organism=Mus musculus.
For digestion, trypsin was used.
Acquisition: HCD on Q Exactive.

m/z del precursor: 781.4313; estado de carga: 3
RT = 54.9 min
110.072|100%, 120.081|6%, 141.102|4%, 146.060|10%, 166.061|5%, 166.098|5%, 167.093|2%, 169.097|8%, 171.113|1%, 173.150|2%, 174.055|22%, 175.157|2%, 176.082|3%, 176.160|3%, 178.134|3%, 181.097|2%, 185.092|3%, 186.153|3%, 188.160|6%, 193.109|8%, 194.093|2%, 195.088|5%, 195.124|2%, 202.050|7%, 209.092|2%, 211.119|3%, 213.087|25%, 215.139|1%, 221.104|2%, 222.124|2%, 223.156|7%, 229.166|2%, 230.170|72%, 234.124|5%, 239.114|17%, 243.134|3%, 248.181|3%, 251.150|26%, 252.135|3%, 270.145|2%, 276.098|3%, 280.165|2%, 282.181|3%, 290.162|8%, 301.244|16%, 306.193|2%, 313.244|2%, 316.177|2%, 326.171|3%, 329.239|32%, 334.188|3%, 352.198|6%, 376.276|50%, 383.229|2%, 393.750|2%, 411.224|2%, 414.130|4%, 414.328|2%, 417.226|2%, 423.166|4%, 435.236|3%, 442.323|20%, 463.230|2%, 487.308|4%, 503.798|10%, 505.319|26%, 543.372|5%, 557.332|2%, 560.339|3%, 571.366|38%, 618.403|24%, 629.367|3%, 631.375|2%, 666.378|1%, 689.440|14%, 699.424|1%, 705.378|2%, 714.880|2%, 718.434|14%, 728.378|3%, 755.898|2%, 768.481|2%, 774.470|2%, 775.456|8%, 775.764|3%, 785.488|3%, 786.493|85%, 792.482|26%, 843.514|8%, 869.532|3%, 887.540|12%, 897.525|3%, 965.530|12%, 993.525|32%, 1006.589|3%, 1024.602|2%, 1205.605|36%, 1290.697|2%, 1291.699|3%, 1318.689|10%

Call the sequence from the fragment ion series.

The precursor ion at m/z 781.4313 carries charge 3+, so its neutral mass is 2341.272 Da.

The y ladder begins at 19.018 (water plus a proton) and is read from the C-terminus:
y1 376.276: +357.258 = K(+229.16)
y2 505.319: +129.043 = E
y3 618.403: +113.084 = L/I
y4 689.440: +71.037 = A
y5 786.493: +97.053 = P
y6 887.540: +101.047 = T
y7 1024.602: +137.062 = H
How far from the last y ion to MH+? 1317.68 = a stretch of undetermined residues

Here is the b series, read from the N-terminus and starting from a proton (1.007):
b1 329.239: +328.232 = V with the terminal +229.16
b2 442.323: +113.084 = L/I
b3 571.366: +129.043 = E
b4 718.434: +147.068 = F
b5 775.456: +57.022 = G
b 993.525: +218.069 = tentatively A + M(+15.99), or M + S, order unknown
b 1205.605: +212.080 = tentatively D + P, order unknown
b 1318.689: +113.084 = L/I

Reading, N- to C-terminus: [+229.1629]-VLEFG[218.069 Da][212.080 Da]LHTPALEK[+229.1629] (unresolved stretches are given as masses). I and L are not distinguished.

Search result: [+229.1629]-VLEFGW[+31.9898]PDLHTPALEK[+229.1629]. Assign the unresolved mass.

- W[+31.9898]: calculated 218.069, observed 218.069
- PD: calculated 212.080, observed 212.080
Its calculated mass is 2341.272 Da, and the precursor gives 2341.272.

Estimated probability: 90%
Ions assigned:
110.072: immonium H
786.493: y5
230.170: whole tag
376.276: y1
571.366: b3
1205.605: b8
329.239: b1
993.525: b6
251.150: LH internal
505.319: y2
213.087: PD internal
618.403: y3
442.323: b2
239.114: HT internal
301.244: a1
718.434: b4
689.440: y4
887.540: y6
965.530: a6
1318.689: b9
503.798: y7-H2O²⁺
775.456: b5
169.097: PA internal
223.156: LH-CO internal
120.081: immonium F
352.198: LHT internal
543.372: a3
141.102: PA-CO internal
423.166: FGW[+31.9898] internal
487.308: y2-H2O
869.532: y6-H2O
326.171: PDL internal
243.134: LE internal
185.092: PD-CO internal
1006.589: y7-H2O
560.339: y8-H2O²⁺
334.188: LHT-H2O internal
276.098: GW[+31.9898] internal
252.135: TPA-H2O internal
211.119: HT-CO internal
282.181: PAL internal
1291.699: a9 13C
728.378: b10²⁺
775.764: prec-NH3³⁺
411.224: PALE internal
1290.697: a9
414.328: a2
221.104: HT-H2O internal
768.481: y5-H2O
1024.602: y7
270.145: TPA internal
463.230: PDLH internal
383.229: TPAL internal
393.750: y5²⁺
215.139: LE-CO internal
666.378: y10-H2O²⁺